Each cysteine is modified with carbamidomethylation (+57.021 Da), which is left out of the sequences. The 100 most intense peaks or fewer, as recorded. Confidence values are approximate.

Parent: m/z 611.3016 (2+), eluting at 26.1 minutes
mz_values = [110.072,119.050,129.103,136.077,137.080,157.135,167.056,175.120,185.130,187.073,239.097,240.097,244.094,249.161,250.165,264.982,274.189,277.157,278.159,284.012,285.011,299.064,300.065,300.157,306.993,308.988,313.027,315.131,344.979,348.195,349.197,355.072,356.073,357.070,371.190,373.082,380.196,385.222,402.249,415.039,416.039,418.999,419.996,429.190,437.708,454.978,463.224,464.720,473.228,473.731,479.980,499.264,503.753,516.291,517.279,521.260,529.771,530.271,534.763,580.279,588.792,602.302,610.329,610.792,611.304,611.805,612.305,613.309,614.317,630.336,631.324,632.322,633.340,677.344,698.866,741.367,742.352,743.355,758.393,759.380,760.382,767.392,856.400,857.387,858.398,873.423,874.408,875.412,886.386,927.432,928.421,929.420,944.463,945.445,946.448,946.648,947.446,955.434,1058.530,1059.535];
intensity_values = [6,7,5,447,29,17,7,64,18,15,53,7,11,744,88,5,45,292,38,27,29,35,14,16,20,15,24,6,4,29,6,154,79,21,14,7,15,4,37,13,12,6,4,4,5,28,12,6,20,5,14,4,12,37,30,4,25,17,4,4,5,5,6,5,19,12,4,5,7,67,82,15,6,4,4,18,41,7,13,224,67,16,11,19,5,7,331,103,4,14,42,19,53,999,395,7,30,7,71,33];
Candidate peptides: {"YLADQN[+0.9840]NQVR": 0.40, "YLADQNN[+0.9840]QVR": 0.40, "YLADQ[+0.9840]NNQVR": 0.20}
Protein: Serine/threonine-protein phosphatase 4 regulatory subunit 1 (PPP4R1, Q8TF05); Organism: Homo sapiens; Observed mass: 1220.589 Da
Peak assignments (top candidate):
- Imm-Y, 136.077
- Imm-Y iso1, 137.080
- int(LA-28), 157.135
- y1, 175.120
- int(LA), 185.130
- int(AD), 187.073
- int(DQ), 244.094
- a2, 249.161
- a2 iso1, 250.165
- y2, 274.189
- b2, 277.157
- b2 iso1, 278.159
- int(LAD), 300.157
- int(ADQ), 315.131
- b3, 348.195
- b3 iso1, 349.197
- y6^2, 380.196
- y3-17, 385.222
- y3, 402.249
- y7-17^2, 429.190
- y7^2, 437.708
- b4, 463.224
- y8^2, 473.228
- y8^2 iso1, 473.731
- y4-17, 499.264
- y4, 516.291
- y9-17^2, 521.260
- y9^2, 529.771
- y9^2 iso1, 530.271
- prec-18^2, 602.302
- prec^2, 611.304
- prec^2 iso1, 611.805
- prec^2 iso2, 612.305
- y5, 631.324
- y5 iso1, 632.322
- y6-17, 742.352
- y6-17 iso1, 743.355
- y6, 759.380
- y6 iso1, 760.382
- y7-18, 856.400
- y7-17, 857.387
- y7-17 iso1, 858.398
- y7, 874.408
- y7 iso1, 875.412
- y8-18, 927.432
- y8-17, 928.421
- y8-17 iso1, 929.420
- y8, 945.445
- y8 iso1, 946.448
- y8 iso2, 947.446
- y9, 1058.530
- y9 iso1, 1059.535

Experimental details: Source organism: Homo sapiens. Digestion was done with trypsin. MS2 fragmentation method: HCD.